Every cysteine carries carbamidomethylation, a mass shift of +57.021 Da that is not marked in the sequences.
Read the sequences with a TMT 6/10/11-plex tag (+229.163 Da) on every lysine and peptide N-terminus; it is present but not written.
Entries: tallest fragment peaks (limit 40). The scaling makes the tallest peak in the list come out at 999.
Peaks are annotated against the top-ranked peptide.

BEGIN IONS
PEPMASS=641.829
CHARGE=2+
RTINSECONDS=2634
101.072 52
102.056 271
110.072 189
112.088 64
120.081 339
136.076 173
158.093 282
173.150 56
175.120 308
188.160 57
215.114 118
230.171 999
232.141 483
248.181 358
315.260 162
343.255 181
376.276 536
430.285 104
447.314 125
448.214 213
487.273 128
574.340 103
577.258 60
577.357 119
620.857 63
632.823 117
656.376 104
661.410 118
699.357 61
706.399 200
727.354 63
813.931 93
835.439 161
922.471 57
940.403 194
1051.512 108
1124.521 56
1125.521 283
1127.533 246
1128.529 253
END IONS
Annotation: 102.056 (imm. E), 112.088 (imm. R-NH3), 120.081 (imm. F), 158.093 (y1-NH3), 175.120 (y1), 215.114 (y2-NH3), 230.171 (tag ion), 232.141 (y2), 315.260 (a1), 343.255 (b1), 430.285 (b2), 448.214 (y4), 577.258 (y5), 577.357 (b3), 632.823 (precursor-H2O(2+)), 706.399 (b4), 835.439 (b5), 922.471 (b6), 940.403 (y8), 1051.512 (b7)
Match: LSFEESEGR (99%)
Chemical formula: C52[13C]4H88N13[15N]O20
Calculated mass: 1281.6404 Da
Intensity explained: 59%
Bonds covered: 8 of 8
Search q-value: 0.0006
Protein match: Large ribosomal subunit protein mL40 (MRPL40, I3KAF2)
Protein positions: 108-116
Taxon: Oreochromis niloticus
Order not shown by the fragments: none

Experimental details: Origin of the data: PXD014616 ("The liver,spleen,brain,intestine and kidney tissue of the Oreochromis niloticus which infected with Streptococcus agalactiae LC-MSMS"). The sample derives from Oreochromis niloticus niloticus. Tissue lysis in urea/SDS, reduction, alkylation, trypsin digestion, TMT labelling, pooling, high-pH reversed-phase fractionation, then nanoLC C18 with Q Exactive MS/MS (m/z 350-1300). The sample: fraction: 5. Proteolysis was carried out with trypsin. Fragmentation: HCD; instrument: Q Exactive.